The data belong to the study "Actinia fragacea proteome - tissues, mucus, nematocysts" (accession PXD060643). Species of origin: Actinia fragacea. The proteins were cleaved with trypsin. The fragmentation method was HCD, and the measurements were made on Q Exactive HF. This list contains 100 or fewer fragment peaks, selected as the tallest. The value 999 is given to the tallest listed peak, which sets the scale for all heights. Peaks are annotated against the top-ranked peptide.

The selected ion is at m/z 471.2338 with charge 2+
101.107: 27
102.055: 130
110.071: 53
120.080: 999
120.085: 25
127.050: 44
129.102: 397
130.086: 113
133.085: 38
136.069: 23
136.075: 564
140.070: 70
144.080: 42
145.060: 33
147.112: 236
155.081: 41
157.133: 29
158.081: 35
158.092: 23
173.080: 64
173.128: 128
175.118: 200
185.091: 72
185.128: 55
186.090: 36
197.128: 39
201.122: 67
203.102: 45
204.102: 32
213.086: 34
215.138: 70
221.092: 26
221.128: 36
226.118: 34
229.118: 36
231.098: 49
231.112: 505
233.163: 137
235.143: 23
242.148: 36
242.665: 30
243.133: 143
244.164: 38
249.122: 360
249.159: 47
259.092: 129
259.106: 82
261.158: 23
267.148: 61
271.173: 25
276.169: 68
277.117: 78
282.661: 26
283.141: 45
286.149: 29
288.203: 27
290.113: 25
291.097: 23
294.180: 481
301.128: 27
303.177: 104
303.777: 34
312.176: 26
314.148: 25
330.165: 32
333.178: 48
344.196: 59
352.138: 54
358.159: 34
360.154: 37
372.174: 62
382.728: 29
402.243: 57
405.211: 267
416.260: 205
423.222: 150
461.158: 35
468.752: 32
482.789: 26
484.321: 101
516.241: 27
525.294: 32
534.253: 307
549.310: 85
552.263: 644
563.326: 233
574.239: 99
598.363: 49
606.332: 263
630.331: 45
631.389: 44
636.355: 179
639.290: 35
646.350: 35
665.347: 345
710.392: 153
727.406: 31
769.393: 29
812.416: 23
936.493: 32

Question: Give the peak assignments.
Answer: 147.112: y1, 294.180: y2, 423.222: y3, 552.263: y4, 665.347: y5, 333.178: y5++, 812.416: y6, 277.117: b2, 129.102: y1-H2O, 130.086: y1-NH3, 276.169: y2-H2O, 405.211: y3-H2O, 534.253: y4-H2O, 259.106: b2-H2O, 102.055: a1, 249.122: a2, 215.138: IE-CO internal, 231.098: EE-CO internal, 233.163: FI-CO internal, 243.133: IE internal, 259.092: EE internal, 261.158: FI internal, 372.174: IEE internal, 101.107: imm K, 120.080: imm F

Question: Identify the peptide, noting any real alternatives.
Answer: EFIEEFK
Conf.: high, 99%
Runners-up: none close

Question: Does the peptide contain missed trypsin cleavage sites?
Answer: Missed sites: 0.

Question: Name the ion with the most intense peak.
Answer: The peak at m/z 120.080 is assigned to imm F, which represents the immonium ion of phenylalanine.